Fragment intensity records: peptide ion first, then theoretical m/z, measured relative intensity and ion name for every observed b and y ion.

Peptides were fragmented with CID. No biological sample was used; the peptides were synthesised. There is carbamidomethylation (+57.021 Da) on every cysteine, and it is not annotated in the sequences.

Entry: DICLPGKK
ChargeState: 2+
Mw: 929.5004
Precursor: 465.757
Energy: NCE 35
mass_to_charge: [147.1128, 229.1183, 332.2292, 351.7020, 389.1489, 408.2440, 429.2820, 502.2330, 542.3661, 702.3967]
height: [20, 150, 20, 330, 260, 430, 509, 50, 280, 999]
ion: ["y1", "b2", "y3", "y6++", "b3", "y7++", "y4", "b4", "y5", "y6"]

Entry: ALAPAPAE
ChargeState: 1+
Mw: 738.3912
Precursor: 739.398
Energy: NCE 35
mass_to_charge: [316.1503, 353.2183, 387.1874, 424.2554, 484.2402, 521.3082, 555.2773, 592.3453]
height: [390, 20, 20, 150, 999, 20, 220, 160]
ion: ["y3", "b4", "y4", "b5", "y5", "b6", "y6", "b7"]

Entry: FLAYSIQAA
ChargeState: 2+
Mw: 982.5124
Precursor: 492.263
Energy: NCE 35
mass_to_charge: [161.0921, 261.1598, 289.1506, 332.1969, 402.2347, 582.2922, 652.3301, 695.3763, 723.3672, 823.4349, 894.4720]
height: [307, 231, 692, 384, 307, 231, 231, 768, 154, 999, 384]
ion: ["y2", "b2", "y3", "b3", "y4", "b5", "y6", "b6", "y7", "b7", "b8"]

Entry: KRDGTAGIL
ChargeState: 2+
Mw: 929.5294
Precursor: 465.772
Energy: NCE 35
mass_to_charge: [245.1860, 285.2033, 315.1719, 343.6826, 373.2445, 400.2303, 401.7245, 457.2518, 531.3137, 558.2994, 629.3365, 646.3406, 686.3580, 799.4421, 802.4418]
height: [30, 30, 30, 50, 30, 999, 20, 250, 20, 40, 90, 10, 120, 80, 40]
ion: ["y2", "b2", "b6++", "b7++", "y4", "b3", "y8++", "b4", "y6", "b5", "b6", "y7", "b7", "b8", "y8"]

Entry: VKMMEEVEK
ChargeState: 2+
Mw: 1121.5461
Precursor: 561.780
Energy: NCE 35
mass_to_charge: [228.1707, 276.1554, 359.2112, 375.2238, 490.2516, 504.2664, 512.2461, 619.2942, 633.3090, 748.3368, 764.3495, 847.4052, 895.3900, 976.4478]
height: [110, 10, 60, 20, 10, 70, 300, 40, 60, 20, 210, 30, 999, 50]
ion: ["b2", "y2", "b3", "y3", "b4", "y4", "y8++", "b5", "y5", "b6", "y6", "b7", "y7", "b8"]

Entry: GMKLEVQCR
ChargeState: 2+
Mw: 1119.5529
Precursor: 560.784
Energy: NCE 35
mass_to_charge: [175.1190, 317.1642, 335.1496, 402.7053, 430.2483, 463.2082, 466.7527, 532.2730, 658.3593, 691.3192, 786.4178, 804.4033, 932.4982, 946.4485]
height: [20, 60, 80, 20, 410, 240, 759, 50, 110, 959, 40, 999, 70, 20]
ion: ["y1", "b3", "y2", "y6++", "b4", "y3", "y7++", "y8++", "b6", "y5", "b7", "y6", "y7", "b8"]

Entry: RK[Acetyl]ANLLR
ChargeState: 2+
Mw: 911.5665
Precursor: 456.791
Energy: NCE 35
mass_to_charge: [175.1190, 256.6506, 258.1686, 288.2030, 313.1927, 327.2139, 369.7347, 378.7400, 398.2510, 401.2871, 512.2939, 515.3300, 586.3671, 625.3780, 738.4621, 756.4727]
height: [559, 70, 20, 50, 100, 50, 30, 40, 60, 20, 210, 30, 170, 599, 999, 240]
ion: ["y1", "b4++", "y4++", "y2", "b5++", "b2", "b6++", "y6++", "b3", "y3", "b4", "y4", "y5", "b5", "b6", "y6"]

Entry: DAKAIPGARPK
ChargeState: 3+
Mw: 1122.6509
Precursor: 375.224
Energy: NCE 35
mass_to_charge: [147.1128, 187.0713, 200.6370, 236.1555, 244.1656, 250.1474, 298.6738, 313.1927, 315.1663, 327.1845, 362.7030, 386.2034, 400.2667, 405.2532, 440.7536, 469.3007, 471.3038, 489.2800, 499.2875, 504.8193, 528.3253, 625.3780, 653.3617]
height: [30, 10, 10, 200, 20, 10, 30, 999, 40, 20, 120, 60, 30, 80, 60, 110, 100, 100, 390, 60, 250, 140, 10]
ion: ["y1", "b2", "y3++", "y4++", "y2", "b5++", "b6++", "y6++", "b3", "b7++", "b8++", "b4", "y3", "y8++", "b9++", "y9++", "y4", "b10++", "b5", "y10++", "y5", "y6", "b7"]

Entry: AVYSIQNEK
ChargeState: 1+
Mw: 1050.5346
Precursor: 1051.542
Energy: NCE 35
mass_to_charge: [334.1761, 390.1983, 421.2082, 518.2569, 534.2922, 631.3409, 662.3508, 718.3730, 776.3937, 881.4363, 905.4363, 980.5048]
height: [60, 270, 110, 470, 80, 350, 120, 629, 120, 999, 529, 60]
ion: ["b3", "y3", "b4", "y4", "b5", "y5", "b6", "y6", "b7", "y7", "b8", "y8"]

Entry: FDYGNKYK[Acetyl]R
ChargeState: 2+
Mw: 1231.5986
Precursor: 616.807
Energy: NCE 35
mass_to_charge: [263.1026, 345.2245, 375.7165, 404.2272, 426.1660, 444.6980, 483.1874, 485.7589, 508.2878, 529.7507, 543.2723, 597.2303, 636.3828, 725.3253, 750.4257, 807.4471, 888.3887, 970.5105, 1058.4941]
height: [30, 410, 20, 40, 20, 80, 20, 999, 190, 10, 80, 30, 70, 20, 50, 140, 10, 50, 40]
ion: ["b2", "y2", "y5++", "y6++", "b3", "b7++", "b4", "y7++", "y3", "b8++", "y8++", "b5", "y4", "b6", "y5", "y6", "b7", "y7", "b8"]

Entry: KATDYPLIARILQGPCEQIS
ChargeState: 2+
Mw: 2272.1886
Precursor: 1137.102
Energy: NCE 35
mass_to_charge: [416.2140, 579.2773, 676.3301, 686.3561, 733.3185, 770.9459, 789.4141, 790.3400, 819.4723, 899.4876, 902.4982, 918.3986, 929.4982, 964.0089, 973.5353, 1028.0382, 1031.4827, 1037.5355, 1073.0541, 1084.5802, 1129.6365, 1242.7205, 1300.6678, 1355.8046, 1371.7050, 1483.8632, 1484.7889, 1540.8846, 1597.8730, 1694.9258, 1857.9891, 1927.0106, 1973.0161]
height: [120, 60, 10, 20, 60, 20, 40, 160, 10, 30, 100, 120, 20, 180, 60, 380, 210, 20, 20, 999, 20, 110, 110, 390, 200, 599, 300, 150, 20, 290, 330, 20, 20]
ion: ["b4", "b5", "b6", "y12++", "y6", "b14++", "b7", "y7", "b15++", "b16++", "b8", "y8", "y16++", "b17++", "b9", "b18++", "y9", "y18++", "y19++", "b19++", "b10", "b11", "y11", "b12", "y12", "b13", "y13", "b14", "y14", "y15", "y16", "b17", "y17"]

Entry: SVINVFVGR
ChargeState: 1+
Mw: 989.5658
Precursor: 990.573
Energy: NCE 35
mass_to_charge: [300.1918, 331.2088, 414.2347, 478.2773, 513.3031, 577.3456, 660.3715, 691.3886, 759.4399, 804.4727, 816.4614, 903.5411]
height: [90, 90, 461, 756, 999, 717, 602, 448, 487, 333, 141, 102]
ion: ["b3", "y3", "b4", "y4", "b5", "y5", "b6", "y6", "b7", "y7", "b8", "y8"]

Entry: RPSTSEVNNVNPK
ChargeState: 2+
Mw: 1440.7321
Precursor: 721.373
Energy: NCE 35
mass_to_charge: [244.1656, 254.1611, 341.1932, 358.2085, 442.2408, 457.2769, 493.2385, 529.2729, 542.7727, 571.3198, 599.7942, 643.3228, 648.3206, 658.3155, 685.3628, 757.3839, 784.4312, 871.4268, 985.4697, 1000.5058, 1084.5382, 1101.5535, 1188.5854, 1198.5811, 1285.6383]
height: [260, 40, 130, 150, 20, 40, 100, 20, 50, 30, 30, 10, 30, 150, 50, 120, 70, 100, 190, 20, 440, 30, 20, 999, 80]
ion: ["y2", "b2", "b3", "y3", "b4", "y4", "b9++", "b5", "b10++", "y5", "b11++", "y12++", "b12++", "b6", "y6", "b7", "y7", "b8", "b9", "y9", "b10", "y10", "y11", "b11", "y12"]